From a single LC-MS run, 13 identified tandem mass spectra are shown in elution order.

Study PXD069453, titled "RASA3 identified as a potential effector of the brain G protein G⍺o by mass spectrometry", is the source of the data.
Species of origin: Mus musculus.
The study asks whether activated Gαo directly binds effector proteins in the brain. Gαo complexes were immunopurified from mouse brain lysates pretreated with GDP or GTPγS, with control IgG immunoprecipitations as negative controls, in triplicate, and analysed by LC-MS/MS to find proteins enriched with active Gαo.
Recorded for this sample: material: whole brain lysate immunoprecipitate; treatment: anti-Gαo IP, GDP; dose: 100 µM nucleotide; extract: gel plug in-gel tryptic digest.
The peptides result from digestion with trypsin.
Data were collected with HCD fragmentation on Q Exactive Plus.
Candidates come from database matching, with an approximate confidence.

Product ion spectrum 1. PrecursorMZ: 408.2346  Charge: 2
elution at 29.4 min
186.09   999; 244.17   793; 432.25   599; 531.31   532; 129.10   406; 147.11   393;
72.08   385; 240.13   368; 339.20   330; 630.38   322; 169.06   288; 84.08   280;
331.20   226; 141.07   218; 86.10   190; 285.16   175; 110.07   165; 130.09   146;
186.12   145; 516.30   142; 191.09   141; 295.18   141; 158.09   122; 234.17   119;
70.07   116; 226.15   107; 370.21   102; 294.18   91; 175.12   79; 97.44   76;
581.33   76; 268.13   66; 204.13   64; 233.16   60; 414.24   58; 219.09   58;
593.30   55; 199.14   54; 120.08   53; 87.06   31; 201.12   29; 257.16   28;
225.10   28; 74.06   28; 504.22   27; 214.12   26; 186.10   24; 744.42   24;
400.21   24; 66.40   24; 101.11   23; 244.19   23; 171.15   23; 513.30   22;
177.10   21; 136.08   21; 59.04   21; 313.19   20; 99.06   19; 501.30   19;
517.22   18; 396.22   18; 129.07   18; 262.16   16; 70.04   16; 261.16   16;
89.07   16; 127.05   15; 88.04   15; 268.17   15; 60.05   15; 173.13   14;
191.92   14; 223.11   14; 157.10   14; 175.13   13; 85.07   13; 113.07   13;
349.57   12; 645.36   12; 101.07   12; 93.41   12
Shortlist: {"ANVVTSPK": "99%"}
Modified residues: none | Share of listed intensity explained: 68%
Annotated peaks:
imm S	60.05
imm P	70.07
imm V	72.08
imm T	74.06
imm K-17	84.08
imm N	87.06
imm K	101.11
y1-18	129.10
y1-17	130.09
y1	147.11
a2	158.09
b2-17	169.06
VV-28 internal	171.15
VT-28 internal	173.13
b2	186.09
NV-28 internal	186.12
VV internal	199.14
VT internal	201.12
NV internal	214.12
y2-18	226.15
y2	244.17
a3	257.16
b3-17	268.13
b3	285.16
y3-18	313.19
y3	331.20
y4-18	414.24
y4	432.25
y5-18	513.30
y5	531.31
y6	630.38
y7	744.42

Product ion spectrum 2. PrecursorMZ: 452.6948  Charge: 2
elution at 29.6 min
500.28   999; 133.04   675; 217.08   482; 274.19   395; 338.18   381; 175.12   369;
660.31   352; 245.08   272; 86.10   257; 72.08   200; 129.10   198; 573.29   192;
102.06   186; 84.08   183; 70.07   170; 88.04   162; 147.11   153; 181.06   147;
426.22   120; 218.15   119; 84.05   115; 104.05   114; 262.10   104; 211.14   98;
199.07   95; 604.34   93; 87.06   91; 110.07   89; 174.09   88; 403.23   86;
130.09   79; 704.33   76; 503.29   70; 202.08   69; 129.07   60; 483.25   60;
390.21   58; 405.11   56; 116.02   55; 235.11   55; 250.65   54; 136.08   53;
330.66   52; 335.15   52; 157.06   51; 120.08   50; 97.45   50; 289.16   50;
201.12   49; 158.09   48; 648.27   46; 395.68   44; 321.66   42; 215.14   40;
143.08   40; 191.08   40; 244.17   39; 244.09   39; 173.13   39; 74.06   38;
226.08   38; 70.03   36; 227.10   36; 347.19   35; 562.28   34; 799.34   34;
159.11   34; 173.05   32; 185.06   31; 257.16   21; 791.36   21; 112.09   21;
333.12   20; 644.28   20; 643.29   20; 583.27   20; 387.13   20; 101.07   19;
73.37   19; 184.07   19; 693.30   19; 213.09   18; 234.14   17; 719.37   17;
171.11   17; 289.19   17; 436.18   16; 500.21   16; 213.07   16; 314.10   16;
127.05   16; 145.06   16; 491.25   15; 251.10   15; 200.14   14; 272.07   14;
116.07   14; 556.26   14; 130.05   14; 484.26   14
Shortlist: {"DEC[Carbamidomethyl]PEVR": "95%"}
Modified residues: carbamidomethylation on C3 | Share of listed intensity explained: 52%
Annotated peaks:
imm P	70.07
imm V	72.08
imm E-18	84.05
a1	88.04
imm E	102.06
imm R-17	112.09
imm C(cam)	133.04
y1-17	158.09
y1	175.12
a2	217.08
PE internal	227.10
b2	245.08
y4(2+)	250.65
y2-17	257.16
y2	274.19
y5-18(2+)	321.66
y5(2+)	330.66
EC[Carbamidomethyl]P internal	387.13
y3	403.23
b3	405.11
y4-17	483.25
y4	500.28
y5-17	643.29
y5	660.31

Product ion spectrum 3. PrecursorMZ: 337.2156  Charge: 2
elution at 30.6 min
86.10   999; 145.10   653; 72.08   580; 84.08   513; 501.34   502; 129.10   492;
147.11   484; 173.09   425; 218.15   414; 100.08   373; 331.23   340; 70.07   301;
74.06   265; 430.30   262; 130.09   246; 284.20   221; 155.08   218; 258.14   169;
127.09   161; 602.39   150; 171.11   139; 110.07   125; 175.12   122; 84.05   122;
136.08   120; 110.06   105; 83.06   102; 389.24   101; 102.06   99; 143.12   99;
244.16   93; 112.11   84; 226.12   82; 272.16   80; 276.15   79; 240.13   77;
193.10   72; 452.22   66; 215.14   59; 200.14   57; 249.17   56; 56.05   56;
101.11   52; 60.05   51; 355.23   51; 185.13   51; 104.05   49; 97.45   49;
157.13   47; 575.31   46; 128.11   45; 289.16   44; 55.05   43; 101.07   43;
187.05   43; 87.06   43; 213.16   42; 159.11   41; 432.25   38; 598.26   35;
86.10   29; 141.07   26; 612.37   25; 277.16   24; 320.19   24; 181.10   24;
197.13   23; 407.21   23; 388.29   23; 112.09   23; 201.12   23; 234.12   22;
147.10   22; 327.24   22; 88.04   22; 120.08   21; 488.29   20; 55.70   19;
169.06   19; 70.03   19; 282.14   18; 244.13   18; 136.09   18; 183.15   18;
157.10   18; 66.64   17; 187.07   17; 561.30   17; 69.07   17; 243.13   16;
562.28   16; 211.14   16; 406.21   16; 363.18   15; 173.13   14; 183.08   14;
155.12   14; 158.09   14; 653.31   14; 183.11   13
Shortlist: {"ATAVLAK": "99%"}
Modified residues: none | Share of listed intensity explained: 66%
Annotated peaks:
imm V	72.08
imm T	74.06
imm K-17	84.08
imm L/I	86.10
imm K	101.11
y1-18	129.10
y1-17	130.09
AV-28 internal	143.12
a2	145.10
y1	147.11
b2-18	155.08
LA-28 internal	157.13
AV internal	171.11
b2	173.09
LA internal	185.13
y2-18	200.14
y2-17	201.12
VL internal	213.16
y2	218.15
b3-18	226.12
b3	244.13
TAV internal	272.16
AVL internal	284.20
y3	331.23
AVLA internal	355.23
y4	430.30
y5	501.34
y6	602.39

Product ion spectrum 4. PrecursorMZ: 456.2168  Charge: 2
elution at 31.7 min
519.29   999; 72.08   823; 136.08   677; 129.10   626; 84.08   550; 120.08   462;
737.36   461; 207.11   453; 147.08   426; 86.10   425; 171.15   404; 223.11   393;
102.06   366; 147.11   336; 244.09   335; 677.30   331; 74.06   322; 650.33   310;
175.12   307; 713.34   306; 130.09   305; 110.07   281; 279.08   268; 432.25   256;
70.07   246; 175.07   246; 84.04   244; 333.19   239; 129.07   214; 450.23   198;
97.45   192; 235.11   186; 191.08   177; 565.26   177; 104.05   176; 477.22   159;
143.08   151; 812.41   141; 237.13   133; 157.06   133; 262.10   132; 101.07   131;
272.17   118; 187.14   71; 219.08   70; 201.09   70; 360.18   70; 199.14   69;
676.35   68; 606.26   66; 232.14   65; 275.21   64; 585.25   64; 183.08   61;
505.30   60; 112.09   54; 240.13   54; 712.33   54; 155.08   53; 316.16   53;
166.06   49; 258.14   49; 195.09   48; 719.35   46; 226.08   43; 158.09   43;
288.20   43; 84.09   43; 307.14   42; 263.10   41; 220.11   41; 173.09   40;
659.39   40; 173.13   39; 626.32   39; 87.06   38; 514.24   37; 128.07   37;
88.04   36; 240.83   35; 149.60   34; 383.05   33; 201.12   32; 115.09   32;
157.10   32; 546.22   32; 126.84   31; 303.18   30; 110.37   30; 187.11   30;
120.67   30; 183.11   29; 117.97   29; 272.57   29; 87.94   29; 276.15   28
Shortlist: {"SSSMSVTGR": "99%"}
Modified residues: none | Share of listed intensity explained: 35%
Annotated peaks:
imm V	72.08
imm T	74.06
imm M	104.05
imm R-17	112.09
a2	147.08
b2-18	157.06
y1-17	158.09
b2	175.07
y1	175.12
y2	232.14
VTG-18 internal	240.13
b3-18	244.09
VTG internal	258.14
b3	262.10
y3-17	316.16
y3	333.19
y7-18(2+)	360.18
y4	432.25
y5	519.29
y6	650.33
y7-18	719.35
y7	737.36

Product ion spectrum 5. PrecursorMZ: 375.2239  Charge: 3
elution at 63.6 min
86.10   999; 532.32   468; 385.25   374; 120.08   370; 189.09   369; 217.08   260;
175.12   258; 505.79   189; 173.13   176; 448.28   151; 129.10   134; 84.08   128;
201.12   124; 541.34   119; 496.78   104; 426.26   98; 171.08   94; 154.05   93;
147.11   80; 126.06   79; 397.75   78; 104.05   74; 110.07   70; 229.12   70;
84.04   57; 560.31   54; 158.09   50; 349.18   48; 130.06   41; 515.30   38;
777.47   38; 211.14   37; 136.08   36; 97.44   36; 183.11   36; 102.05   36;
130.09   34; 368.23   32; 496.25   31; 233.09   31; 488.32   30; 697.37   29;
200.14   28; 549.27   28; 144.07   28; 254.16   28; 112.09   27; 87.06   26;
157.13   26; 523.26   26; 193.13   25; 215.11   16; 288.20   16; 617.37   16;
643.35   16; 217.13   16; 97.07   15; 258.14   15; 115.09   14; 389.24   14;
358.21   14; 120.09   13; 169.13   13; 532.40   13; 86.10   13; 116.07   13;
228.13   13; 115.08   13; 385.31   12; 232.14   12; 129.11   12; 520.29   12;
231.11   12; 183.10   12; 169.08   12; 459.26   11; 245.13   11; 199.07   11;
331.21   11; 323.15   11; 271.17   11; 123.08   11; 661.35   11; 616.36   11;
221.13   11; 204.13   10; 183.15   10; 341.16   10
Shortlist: {"IDTPRPLVGR": "99%"}
Modified residues: none | Share of listed intensity explained: 36%
Annotated peaks:
imm L/I	86.10
imm R-17	112.09
y1-17	158.09
y1	175.12
a2	201.12
y2-17	215.11
b2	229.12
y2	232.14
y5(2+)	271.17
y3	331.21
y7-17(2+)	389.24
y7(2+)	397.75
y8(2+)	448.28
y9-18(2+)	496.78
y9(2+)	505.79
y5	541.34
y7-17	777.47

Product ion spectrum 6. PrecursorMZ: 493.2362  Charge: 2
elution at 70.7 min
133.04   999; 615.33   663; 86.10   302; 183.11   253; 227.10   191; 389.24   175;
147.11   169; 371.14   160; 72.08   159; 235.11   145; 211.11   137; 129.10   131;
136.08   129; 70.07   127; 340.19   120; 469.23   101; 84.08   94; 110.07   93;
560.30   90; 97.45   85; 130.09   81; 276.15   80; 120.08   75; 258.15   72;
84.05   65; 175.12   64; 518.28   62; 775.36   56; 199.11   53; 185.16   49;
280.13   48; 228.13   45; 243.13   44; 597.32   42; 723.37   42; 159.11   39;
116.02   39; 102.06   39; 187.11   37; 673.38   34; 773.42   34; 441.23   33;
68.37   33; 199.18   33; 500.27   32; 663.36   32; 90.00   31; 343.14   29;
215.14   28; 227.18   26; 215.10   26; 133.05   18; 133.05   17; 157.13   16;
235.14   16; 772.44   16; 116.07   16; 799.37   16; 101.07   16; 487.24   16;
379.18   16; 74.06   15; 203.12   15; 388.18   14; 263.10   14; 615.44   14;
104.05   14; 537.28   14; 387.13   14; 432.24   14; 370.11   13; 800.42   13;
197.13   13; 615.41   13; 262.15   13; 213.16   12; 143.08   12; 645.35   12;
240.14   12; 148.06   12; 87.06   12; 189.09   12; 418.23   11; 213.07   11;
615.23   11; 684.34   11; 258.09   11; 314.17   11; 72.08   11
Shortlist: {"[Gln->pyro-Glu]-QVC[Carbamidomethyl]PELEK": "99%"}
Modified residues: cyclisation to pyroglutamate on the N-terminus and carbamidomethylation on C3 | Share of listed intensity explained: 73%
Annotated peaks:
imm P	70.07
imm V	72.08
a1	84.05
imm K-17	84.08
imm L/I	86.10
imm Q	101.07
imm E	102.06
y1-18	129.10
y1-17	130.09
imm C(cam)	133.04
y1	147.11
a2	183.11
PE-28 internal	199.11
b2	211.11
EL-28 internal	215.14
PE internal	227.10
EL internal	243.13
C[Carbamidomethyl]P internal	258.09
y2-18	258.15
y2	276.15
PEL internal	340.19
a3	343.14
b3	371.14
y6-18(2+)	379.18
C[Carbamidomethyl]PE internal	387.13
y6(2+)	388.18
y3	389.24
PELE internal	469.23
y4-18	500.27
y4	518.28
y5-18	597.32
y5	615.33
y6	775.36

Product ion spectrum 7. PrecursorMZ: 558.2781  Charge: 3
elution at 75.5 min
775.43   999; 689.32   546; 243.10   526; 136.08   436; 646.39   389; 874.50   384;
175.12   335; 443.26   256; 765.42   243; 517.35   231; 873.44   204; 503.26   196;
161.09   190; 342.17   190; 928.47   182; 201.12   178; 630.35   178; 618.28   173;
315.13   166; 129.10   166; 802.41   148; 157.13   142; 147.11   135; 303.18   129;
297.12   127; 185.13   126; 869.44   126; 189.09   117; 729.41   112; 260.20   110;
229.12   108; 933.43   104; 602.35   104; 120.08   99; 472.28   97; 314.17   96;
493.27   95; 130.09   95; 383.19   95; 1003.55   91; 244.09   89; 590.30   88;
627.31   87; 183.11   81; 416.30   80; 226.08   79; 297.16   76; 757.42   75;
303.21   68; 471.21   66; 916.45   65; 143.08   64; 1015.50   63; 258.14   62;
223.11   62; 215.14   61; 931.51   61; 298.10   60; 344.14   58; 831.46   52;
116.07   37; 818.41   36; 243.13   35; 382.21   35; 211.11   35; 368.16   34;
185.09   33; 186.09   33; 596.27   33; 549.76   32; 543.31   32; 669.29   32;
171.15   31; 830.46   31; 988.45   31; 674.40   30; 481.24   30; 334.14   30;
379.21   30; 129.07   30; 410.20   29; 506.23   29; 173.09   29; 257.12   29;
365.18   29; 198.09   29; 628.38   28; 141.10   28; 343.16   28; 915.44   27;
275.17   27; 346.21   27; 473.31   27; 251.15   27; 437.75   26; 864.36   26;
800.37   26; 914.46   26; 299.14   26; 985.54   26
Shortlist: {"LEQGQAIDDLM[Oxidation]PAQK": "90%"}
Modified residues: oxidation on M11 | Share of listed intensity explained: 12%
Annotated peaks:
y1-18	129.10
y1-17	130.09
y1	147.11
a2	215.14
b2	243.13
y2-17	258.14
y2	275.17
y3	346.21
b4-18	410.20
y4	443.26
y5	590.30
b6	627.31
y7	818.41
y8-64	869.44
y8	933.43

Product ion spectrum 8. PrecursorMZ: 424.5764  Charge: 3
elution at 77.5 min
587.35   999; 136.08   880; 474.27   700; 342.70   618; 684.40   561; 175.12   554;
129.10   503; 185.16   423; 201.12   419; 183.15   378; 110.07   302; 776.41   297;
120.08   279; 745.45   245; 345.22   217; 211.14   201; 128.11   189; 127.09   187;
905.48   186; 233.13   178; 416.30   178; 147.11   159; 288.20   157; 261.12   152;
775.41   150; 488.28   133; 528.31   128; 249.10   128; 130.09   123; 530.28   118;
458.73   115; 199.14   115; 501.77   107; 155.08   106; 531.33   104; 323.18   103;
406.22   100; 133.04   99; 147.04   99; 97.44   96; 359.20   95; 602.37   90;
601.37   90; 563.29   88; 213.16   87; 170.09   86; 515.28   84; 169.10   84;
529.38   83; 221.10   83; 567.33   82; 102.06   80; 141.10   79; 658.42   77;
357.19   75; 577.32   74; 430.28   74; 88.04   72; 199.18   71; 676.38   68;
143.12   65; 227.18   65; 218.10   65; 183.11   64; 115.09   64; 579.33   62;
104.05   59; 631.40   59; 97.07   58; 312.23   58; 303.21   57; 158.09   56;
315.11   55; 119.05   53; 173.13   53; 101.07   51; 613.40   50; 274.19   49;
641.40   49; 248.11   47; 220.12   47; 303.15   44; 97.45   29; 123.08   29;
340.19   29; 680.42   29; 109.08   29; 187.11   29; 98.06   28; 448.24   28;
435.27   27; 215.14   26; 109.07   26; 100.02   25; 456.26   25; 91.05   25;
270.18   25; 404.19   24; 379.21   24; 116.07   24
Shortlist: {"VLGPC[Carbamidomethyl]SEILKR": "99%"}
Modified residues: carbamidomethylation on C5 | Share of listed intensity explained: 17%
Annotated peaks:
imm E	102.06
imm C(cam)	133.04
y1-17	158.09
y1	175.12
a2	185.16
b2	213.16
b3	270.18
y2	303.21
y3	416.30
y8(2+)	501.77
y4	529.38
y9(2+)	530.28
y5-17	641.40
y5	658.42
y6	745.45
y7	905.48

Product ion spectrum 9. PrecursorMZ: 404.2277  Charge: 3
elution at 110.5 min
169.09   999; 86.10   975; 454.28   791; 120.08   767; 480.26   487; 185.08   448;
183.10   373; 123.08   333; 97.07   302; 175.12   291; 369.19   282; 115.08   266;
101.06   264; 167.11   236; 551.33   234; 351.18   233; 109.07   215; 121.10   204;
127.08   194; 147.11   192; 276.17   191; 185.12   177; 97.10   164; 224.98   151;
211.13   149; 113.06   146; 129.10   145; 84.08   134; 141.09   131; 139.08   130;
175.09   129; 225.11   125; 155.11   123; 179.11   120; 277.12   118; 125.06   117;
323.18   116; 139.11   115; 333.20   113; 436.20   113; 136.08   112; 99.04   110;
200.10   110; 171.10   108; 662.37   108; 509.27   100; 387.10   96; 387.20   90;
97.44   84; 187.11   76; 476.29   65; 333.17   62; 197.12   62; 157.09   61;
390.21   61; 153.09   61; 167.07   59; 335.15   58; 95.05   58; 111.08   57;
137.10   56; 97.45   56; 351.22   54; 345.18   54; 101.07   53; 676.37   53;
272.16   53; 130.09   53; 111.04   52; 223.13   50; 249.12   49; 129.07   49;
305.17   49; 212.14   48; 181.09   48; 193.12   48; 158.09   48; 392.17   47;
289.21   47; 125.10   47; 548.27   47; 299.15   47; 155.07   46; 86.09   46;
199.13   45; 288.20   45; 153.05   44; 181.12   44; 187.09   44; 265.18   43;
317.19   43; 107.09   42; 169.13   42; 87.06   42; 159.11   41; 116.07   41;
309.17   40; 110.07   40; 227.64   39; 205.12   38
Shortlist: {"SKSSRNPHGIK": "90%"}
Modified residues: none | Share of listed intensity explained: 21%
Annotated peaks:
imm K-17	84.08
imm L/I	86.10
imm N	87.06
imm H	110.07
y1-18	129.10
y1-17	130.09
y1	147.11
y3(2+)	159.11
y4(2+)	227.64
y5(2+)	276.17
b4	390.21
y4	454.28
y5	551.33

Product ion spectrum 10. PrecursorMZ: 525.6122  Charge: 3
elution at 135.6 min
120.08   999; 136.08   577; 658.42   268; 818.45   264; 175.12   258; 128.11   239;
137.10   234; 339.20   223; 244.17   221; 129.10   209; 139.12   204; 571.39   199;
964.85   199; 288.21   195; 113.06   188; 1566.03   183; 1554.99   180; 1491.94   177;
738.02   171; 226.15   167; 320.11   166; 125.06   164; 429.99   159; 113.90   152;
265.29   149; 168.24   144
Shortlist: {"MMGVPLQC[Carbamidomethyl]SALLVR": "90%"}
Modified residues: carbamidomethylation on C8 | Share of listed intensity explained: 18%
Annotated peaks:
y1	175.12
b3	320.11
y5	571.39
y6	658.42
y7	818.45

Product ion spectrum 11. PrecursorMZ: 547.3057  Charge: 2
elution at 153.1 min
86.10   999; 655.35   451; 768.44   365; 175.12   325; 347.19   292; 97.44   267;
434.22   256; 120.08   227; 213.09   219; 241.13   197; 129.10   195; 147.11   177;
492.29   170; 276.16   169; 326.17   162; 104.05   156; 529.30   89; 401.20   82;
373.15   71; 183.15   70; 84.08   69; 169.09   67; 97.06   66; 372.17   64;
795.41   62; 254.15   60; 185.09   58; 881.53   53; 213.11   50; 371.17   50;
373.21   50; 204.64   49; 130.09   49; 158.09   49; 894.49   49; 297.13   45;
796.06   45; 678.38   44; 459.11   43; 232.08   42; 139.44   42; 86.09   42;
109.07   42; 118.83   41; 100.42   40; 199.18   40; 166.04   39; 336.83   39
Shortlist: {"DPILYLFGR": "99%"}
Modified residues: none | Share of listed intensity explained: 49%
Annotated peaks:
imm L/I	86.10
imm F	120.08
y1-17	158.09
y1	175.12
a2	185.09
b2	213.09
b3	326.17
y4	492.29
y5	655.35
y6	768.44
y7	881.53

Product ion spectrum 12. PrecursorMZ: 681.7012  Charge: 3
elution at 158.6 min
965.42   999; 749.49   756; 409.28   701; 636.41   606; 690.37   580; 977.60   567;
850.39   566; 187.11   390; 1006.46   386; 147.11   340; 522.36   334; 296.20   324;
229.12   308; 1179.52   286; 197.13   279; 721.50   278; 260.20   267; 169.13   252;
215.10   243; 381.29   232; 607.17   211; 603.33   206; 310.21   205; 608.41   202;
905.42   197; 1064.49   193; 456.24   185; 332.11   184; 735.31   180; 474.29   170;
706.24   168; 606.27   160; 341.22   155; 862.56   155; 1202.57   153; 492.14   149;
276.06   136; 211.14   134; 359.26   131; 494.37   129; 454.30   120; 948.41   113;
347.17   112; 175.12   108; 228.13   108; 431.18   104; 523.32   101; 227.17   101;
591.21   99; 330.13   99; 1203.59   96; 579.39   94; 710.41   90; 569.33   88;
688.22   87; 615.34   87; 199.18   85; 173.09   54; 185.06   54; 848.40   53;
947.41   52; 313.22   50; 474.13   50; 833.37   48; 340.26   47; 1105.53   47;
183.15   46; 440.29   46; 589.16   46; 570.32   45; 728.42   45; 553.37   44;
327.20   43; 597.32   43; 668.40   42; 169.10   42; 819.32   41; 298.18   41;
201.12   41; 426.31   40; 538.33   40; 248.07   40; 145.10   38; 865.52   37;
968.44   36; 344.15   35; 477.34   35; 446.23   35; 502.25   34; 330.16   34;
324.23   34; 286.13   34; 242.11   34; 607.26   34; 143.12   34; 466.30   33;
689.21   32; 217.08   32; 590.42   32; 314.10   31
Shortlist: {"ATSELILLPVTGLEC[Carbamidomethyl]VGDR": "90%"}
Modified residues: carbamidomethylation on C15 | Share of listed intensity explained: 12%
Annotated peaks:
a2	145.10
b2	173.09
y1	175.12
b3-18	242.11
y3	347.17
y4	446.23
b5	502.25
b6-18	597.32
y5	606.27
b6	615.34
b7-18	710.41
b7	728.42
y6	735.31
y7	848.40
y8	905.42
y9	1006.46
y10	1105.53
y11	1202.57

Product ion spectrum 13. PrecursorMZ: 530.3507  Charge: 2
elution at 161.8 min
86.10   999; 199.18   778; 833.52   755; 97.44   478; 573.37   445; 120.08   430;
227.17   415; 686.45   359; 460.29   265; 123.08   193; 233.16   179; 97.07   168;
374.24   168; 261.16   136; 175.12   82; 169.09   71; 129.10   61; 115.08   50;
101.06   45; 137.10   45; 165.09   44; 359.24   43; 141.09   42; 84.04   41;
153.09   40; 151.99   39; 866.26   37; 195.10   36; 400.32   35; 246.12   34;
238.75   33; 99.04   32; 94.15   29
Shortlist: {"LLFLLTALR": "99%"}
Modified residues: none | Share of listed intensity explained: 77%
Annotated peaks:
imm L/I	86.10
imm F	120.08
y1	175.12
a2	199.18
b2	227.17
LF-28 internal	233.16
LF internal	261.16
y3	359.24
b3	374.24
y4	460.29
y5	573.37
y6	686.45
y7	833.52